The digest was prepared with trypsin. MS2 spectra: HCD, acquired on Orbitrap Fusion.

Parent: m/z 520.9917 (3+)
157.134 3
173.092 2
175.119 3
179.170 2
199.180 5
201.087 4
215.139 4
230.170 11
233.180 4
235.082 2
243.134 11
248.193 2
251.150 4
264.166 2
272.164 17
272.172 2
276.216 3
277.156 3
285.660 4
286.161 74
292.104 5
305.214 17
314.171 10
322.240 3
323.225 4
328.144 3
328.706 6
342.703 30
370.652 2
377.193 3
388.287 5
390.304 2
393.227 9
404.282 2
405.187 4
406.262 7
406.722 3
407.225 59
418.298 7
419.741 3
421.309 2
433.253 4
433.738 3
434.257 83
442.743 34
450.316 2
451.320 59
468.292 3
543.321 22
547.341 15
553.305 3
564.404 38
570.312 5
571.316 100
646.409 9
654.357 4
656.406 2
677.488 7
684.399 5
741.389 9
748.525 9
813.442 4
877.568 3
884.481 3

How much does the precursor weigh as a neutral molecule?
Mass (neutral) 1559.953 Da, computed as (m/z − 1.00728) × 3.

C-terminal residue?
K (lysine).

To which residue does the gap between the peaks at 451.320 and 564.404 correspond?
Here the gap is 113.084, a match for leucine or isoleucine (L/I) with its residue mass of 113.084.

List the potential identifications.
- (tmtpro)-EHLEALLK(tmtpro), confident, 99%

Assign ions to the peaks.
- 173.092: internal EA-CO
- 201.087: internal EA
- 215.139: internal LE-CO
- 243.134: internal LE
- 251.150: internal HL
- 277.156: b2-H2O++
- 286.161: b2++
- 305.214: tag ion
- 314.171: internal LEA
- 342.703: b3++
- 406.262: a1
- 407.225: b4++
- 433.738: b5-H2O++
- 434.257: b1
- 442.743: b5++
- 451.320: y1
- 543.321: a2
- 553.305: b2-H2O
- 564.404: y2
- 571.316: b2
- 656.406: a3
- 677.488: y3
- 684.399: b3
- 748.525: y4
- 813.442: b4
- 877.568: y5
- 884.481: b5